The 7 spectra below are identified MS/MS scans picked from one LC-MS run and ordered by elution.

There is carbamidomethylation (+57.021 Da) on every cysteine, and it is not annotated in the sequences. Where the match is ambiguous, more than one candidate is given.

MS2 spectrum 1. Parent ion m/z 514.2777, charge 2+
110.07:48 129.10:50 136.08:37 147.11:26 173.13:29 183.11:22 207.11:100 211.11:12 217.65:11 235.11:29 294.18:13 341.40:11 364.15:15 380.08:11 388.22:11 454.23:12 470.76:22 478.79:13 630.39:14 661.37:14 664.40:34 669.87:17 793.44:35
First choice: SFELKEFK
Reliability: very strong, 99%
Alternatives: n/a
Monoisotopic mass: 1026.5386 Da
Error: +2.2 ppm
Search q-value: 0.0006
Source protein: Phospholipid/glycerol acyltransferase (MSMEI_6240, I7GFR2)
Location: 122-129
Neutral mass: 1026.541 Da
Ions assigned:
ion	m/z
y1-H2O	129.10
y1	147.11
a2	207.11
b2	235.11
y2	294.18
b3	364.15
y6-H2O²⁺	388.22
y7²⁺	470.76
y5	664.40
y6	793.44

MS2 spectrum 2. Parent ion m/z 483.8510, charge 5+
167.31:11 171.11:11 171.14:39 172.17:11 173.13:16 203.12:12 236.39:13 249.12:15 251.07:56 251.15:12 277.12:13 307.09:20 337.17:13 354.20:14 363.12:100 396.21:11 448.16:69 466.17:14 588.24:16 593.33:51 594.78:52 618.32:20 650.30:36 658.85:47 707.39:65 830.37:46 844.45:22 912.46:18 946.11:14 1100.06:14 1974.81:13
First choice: LTHEGYEVAVMDLLHPQVHAR
Reliability: strong, 90%
Alternatives: n/a
Monoisotopic mass: 2414.2165 Da
Error: +0.9 ppm
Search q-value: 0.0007
Neutral mass: 2414.219 Da
Ions assigned:
ion	m/z
y6²⁺	354.20
y10²⁺	593.33
y11²⁺	658.85
y6	707.39
b7	830.37
y7	844.45

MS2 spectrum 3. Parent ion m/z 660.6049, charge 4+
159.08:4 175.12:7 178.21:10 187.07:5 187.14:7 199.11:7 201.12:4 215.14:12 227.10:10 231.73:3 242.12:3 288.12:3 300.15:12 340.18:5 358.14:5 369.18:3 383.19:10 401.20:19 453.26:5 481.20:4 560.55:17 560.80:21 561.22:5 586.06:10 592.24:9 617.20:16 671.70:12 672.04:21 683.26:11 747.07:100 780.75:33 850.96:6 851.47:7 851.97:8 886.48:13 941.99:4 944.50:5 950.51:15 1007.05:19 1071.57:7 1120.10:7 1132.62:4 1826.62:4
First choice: ADITPELQAHLRYPEDLFKVQR
Reliability: strong, 90%
Alternatives: n/a
Monoisotopic mass: 2638.3867 Da
Error: +1.4 ppm
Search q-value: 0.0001
Source protein: UPF0182 protein MSMEG_1959/MSMEI_1915 (MSMEG_1959, A0QTT7)
Location: 688-709
Neutral mass: 2638.390 Da
Ions assigned:
ion	m/z
a2	159.08
y1	175.12
b2	187.07
internal-IT-CO	187.14
internal-TP	199.11
internal-IT	215.14
internal-PE	227.10
b3	300.15
internal-PEL	340.18
b4-H2O	383.19
b4	401.20
y7²⁺	453.26
y16³⁺	671.70
y16³⁺+i	672.04
y18³⁺	747.07
y19³⁺	780.75
y13²⁺	850.96
y13²⁺+i	851.47
y13²⁺+2i	851.97
y14²⁺	886.48
y15-NH3²⁺	941.99
y15²⁺	950.51
y16²⁺	1007.05
y17²⁺	1071.57
y18²⁺	1120.10

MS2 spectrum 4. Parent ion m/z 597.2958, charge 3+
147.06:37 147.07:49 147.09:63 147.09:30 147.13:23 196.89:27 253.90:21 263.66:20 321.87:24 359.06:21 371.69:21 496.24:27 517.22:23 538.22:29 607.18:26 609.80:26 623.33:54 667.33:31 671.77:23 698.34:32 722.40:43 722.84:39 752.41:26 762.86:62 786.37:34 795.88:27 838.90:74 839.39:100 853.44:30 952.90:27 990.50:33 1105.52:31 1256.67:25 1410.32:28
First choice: LSEQNLDHMVMGIFR
Reliability: very strong, 99%
Alternatives: n/a
Monoisotopic mass: 1788.8651 Da
Error: +0.3 ppm
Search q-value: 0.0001
Neutral mass: 1788.866 Da
Ions assigned:
ion	m/z
y10²⁺	609.80
y5	623.33
b6-H2O	667.33
y6	722.40
y13-H2O²⁺	786.37
y14²⁺	838.90
y14²⁺+i	839.39
y7	853.44
y8	990.50
y9	1105.52

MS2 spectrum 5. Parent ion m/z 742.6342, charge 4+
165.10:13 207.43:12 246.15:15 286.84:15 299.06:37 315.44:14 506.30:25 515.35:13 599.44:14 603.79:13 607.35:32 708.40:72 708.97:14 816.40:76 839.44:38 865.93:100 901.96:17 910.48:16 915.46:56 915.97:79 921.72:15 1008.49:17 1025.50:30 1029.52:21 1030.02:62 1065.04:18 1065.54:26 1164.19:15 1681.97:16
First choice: VVAEAGHWVQRDAPDVVLDAMTTFLAR
Reliability: strong, 90%
Alternatives: n/a
Monoisotopic mass: 2966.5073 Da
Error: +0.1 ppm
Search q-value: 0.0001
Source protein: Alpha/beta hydrolase fold protein (bphD, I7FBN9)
Location: 262-288
Neutral mass: 2966.508 Da
Ions assigned:
ion	m/z
y2	246.15
y4	506.30
y5	607.35
y6	708.40
b15²⁺	816.40
y7	839.44
b16²⁺	865.93
y8	910.48
b17²⁺	915.46
b17²⁺+i	915.97
y9	1025.50
b19²⁺	1029.52
b20²⁺	1065.04
b20²⁺+i	1065.54

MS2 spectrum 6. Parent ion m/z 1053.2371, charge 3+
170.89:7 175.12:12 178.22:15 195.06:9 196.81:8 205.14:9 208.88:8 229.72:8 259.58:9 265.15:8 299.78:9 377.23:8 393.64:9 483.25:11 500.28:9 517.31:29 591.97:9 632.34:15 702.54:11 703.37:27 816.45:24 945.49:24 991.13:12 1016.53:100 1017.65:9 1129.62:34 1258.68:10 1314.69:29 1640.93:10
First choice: AKLLTFTVVGAGPTGVEMAGQIAELADQTLR
Reliability: strong, 90%
Alternatives: n/a
Monoisotopic mass: 3156.6853 Da
Error: +1.3 ppm
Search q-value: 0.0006
Source protein: NADH:ubiquinone reductase (non-electrogenic) (ndh, A0QYD6)
Location: 165-195
Neutral mass: 3156.689 Da
Ions assigned:
ion	m/z
y1	175.12
y4-NH3	500.28
y4	517.31
y5	632.34
y6	703.37
y7	816.45
y8	945.49
y9	1016.53
y10	1129.62
y12	1314.69

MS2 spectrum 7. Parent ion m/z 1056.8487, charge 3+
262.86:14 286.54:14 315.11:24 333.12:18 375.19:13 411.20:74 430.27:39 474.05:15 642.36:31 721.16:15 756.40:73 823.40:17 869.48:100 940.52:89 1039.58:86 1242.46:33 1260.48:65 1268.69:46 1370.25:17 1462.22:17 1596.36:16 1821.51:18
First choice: CTAYSDSFNDVPMLSLVGTAVAINPDAALR
Reliability: strong, 90%
Alternatives: n/a
Monoisotopic mass: 3167.5267 Da
Error: -0.8 ppm
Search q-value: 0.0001
Neutral mass: 3167.524 Da
Ions assigned:
ion	m/z
b3-H2O	315.11
b3	333.12
y4	430.27
y6	642.36
y7	756.40
y8	869.48
y9	940.52
y10	1039.58
b11-H2O	1242.46
b11	1260.48
y13	1268.69

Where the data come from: Origin (species): Mycolicibacterium smegmatis. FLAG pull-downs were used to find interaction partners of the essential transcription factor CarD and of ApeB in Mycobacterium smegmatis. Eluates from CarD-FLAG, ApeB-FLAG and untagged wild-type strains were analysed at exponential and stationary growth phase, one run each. The sample: material: cells; genotype: ApeB-FLAG; treatment: anhydrotetracycline induction; dose: 10 ng/mL anhydrotetracycline; time: stationary phase (24 h); medium: Middlebrook 7H9 with 0.2% glycerol and 0.05% Tween 80; extract: anti-FLAG immunoprecipitation eluate. Protease: trypsin. Run on Orbitrap Fusion Lumos, fragmented with HCD.